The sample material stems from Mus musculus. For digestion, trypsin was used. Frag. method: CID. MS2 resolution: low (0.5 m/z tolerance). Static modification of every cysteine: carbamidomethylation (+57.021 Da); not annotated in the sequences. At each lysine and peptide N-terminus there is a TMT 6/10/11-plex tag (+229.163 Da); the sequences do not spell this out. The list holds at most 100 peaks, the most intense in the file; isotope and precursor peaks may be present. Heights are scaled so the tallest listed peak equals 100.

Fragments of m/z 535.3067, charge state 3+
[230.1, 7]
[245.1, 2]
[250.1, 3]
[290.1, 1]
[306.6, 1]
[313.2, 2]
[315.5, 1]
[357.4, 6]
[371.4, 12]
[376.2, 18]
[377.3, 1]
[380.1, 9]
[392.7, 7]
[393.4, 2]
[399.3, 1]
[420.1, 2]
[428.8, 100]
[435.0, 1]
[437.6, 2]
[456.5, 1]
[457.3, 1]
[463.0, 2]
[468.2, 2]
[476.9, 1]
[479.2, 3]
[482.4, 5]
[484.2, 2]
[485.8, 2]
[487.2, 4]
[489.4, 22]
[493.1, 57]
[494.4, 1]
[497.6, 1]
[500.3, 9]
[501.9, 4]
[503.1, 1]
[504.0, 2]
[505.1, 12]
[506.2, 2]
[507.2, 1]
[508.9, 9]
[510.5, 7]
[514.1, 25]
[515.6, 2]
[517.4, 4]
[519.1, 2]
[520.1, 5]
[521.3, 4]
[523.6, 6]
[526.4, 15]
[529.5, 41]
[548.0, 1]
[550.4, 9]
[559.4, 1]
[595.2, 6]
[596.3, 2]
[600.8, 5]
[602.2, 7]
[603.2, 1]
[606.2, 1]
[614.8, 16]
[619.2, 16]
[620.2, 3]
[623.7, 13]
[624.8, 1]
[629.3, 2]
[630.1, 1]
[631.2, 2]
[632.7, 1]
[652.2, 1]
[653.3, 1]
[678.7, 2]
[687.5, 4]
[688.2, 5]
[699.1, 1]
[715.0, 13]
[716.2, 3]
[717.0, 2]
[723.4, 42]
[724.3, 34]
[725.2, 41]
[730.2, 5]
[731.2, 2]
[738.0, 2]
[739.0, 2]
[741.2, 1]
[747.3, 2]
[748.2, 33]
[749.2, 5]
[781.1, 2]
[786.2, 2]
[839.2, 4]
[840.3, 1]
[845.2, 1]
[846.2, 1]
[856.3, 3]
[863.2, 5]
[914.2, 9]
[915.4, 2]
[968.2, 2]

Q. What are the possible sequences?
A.
1) LRLEDENEK [99%]

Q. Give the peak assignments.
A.
- b4^2, 371.4
- y1, 376.2
- y1+i, 377.3
- b5^2, 428.8
- y2-H2O, 487.2
- b6^2, 493.1
- y2, 505.1
- y2+i, 506.2
- p-H2O^3, 529.5
- b7^2, 550.4
- y3-NH3, 602.2
- y3-NH3+i, 603.2
- b8^2, 614.8
- y3, 619.2
- y3+i, 620.2
- y8^2, 631.2
- y4, 748.2
- y4+i, 749.2
- b5, 856.3
- y5, 863.2

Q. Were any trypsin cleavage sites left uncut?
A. Missed cleavages: 1; C-terminal to R2.

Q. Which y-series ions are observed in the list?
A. y1, y2, y3, y4, y5 and y8.

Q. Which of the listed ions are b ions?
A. b4, b5, b6, b7 and b8.

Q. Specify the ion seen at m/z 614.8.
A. The m/z 614.8 peak is b8^2, meaning the first 8 residues (LRLEDENE), charge 2+.